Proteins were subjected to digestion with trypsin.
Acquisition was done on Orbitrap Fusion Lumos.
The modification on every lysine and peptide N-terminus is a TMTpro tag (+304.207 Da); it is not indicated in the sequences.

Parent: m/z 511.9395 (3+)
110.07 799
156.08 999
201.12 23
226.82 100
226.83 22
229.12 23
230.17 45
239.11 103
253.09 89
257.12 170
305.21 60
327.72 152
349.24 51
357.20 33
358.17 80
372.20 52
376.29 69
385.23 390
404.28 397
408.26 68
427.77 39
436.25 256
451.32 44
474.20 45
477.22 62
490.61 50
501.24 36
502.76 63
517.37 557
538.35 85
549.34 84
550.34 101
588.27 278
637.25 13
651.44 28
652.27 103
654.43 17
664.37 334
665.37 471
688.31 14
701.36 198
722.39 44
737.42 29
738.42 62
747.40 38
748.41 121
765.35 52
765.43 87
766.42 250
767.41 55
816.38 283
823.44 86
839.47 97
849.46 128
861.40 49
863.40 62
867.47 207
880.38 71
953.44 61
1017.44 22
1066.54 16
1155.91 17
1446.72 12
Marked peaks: y5 652.27 | y6 765.35 | y7 880.38 | y8 1017.44 | b1 404.28 | b2 517.37 | b3 654.43 | b3^2 327.72 | b4^2 385.23 | y3-64 372.20 | y4-64 501.24 | y5-64 588.27 | y6-64 701.36 | y7-64 816.38 | y8-64 953.44 | a1 376.29 | precursor-64^3 490.61 | immonium H 110.07 | whole tag 305.21
Proposed sequence: VIHDISEM[Oxidation]NR
Estimated confidence: very strong, 98%
Modified residues: oxidation on M8
Elemental formula: C58[13C]7H109N17[15N]2O21S
Monoisotopic mass: 1532.7942 Da
Cleavages seen: 5 of 9
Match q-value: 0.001
Observed mass: 1532.797 Da